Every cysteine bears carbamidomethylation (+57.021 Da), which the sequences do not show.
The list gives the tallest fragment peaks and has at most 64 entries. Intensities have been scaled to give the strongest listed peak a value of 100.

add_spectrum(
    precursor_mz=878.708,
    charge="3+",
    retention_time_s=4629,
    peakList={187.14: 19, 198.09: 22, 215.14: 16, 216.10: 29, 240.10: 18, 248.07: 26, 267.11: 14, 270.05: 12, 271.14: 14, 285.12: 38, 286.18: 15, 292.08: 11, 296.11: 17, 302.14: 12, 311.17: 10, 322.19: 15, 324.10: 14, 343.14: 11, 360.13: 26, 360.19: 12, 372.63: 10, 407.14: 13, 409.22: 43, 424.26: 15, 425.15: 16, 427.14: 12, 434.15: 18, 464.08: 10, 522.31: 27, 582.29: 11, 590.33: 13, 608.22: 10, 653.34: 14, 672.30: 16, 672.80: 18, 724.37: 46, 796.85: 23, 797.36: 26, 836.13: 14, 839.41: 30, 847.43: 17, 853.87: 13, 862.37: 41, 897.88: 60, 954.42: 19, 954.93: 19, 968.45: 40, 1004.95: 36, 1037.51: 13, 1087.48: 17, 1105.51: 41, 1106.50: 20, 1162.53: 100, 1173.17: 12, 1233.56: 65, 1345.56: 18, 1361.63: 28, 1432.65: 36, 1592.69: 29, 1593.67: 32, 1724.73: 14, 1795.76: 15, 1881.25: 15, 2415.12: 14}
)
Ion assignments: y10 at 1162.53, y11 at 1233.56, y16^2+ at 897.88, y6 at 724.37, y3 at 409.22, y9 at 1105.51, y15^2+ at 862.37, y8 at 968.45, b4-H2O at 285.12, y18^2+ at 1004.95, y13 at 1432.65, y7 at 839.41, b3 at 216.10, y14 at 1592.69, y12 at 1361.63, y4 at 522.31, internal SC at 248.07, y14^2+ isotope at 797.36, internal CAQ at 360.13, y14^2+ at 796.85, b3-H2O at 198.09, internal TI-CO at 187.14, y17^2+ at 954.42, y12-NH3^2+ at 672.80, internal AMCA at 434.15, internal CY-CO at 296.11, y9-H2O at 1087.48, internal TI at 215.14, y12-H2O^2+ at 672.30, y2 at 322.19, internal TIA at 286.18, y5 at 653.34, internal CY at 324.10, internal HE at 267.11, y15-NH3^2+ at 853.87, internal MC at 292.08, b6-H2O at 608.22
Candidate: GGTSCYTIAMCAQAGHEDAMLSFR
Confidence in the match: secure, 99%
Chemical formula: C108H168N32O37S4 | Theoretical neutral mass: 2633.1131 Da | Share of listed intensity explained: 73% | Backbone bonds with an ion: 18 of 23 | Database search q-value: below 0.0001 | Protein: Pyruvate:ferredoxin oxidoreductase delta subunit (PorD) (porD, A0A0K2G8I3) | Residues: 154-177

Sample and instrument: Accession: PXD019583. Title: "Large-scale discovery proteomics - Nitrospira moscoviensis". Sampled organism(s): Nitrospira moscoviensis. Sample conditions: run type: fraction series; strain: M-1; genome: NZ_CP011801.1; material: cells; medium: NOB mineral salts medium with nitrite; setting: membrane bioreactor, steady state; extract: soluble protein fraction, high pH reversed-phase fractionated; fraction: high pH fraction 8. Protease: trypsin. Tandem mass spectra were obtained on Q Exactive.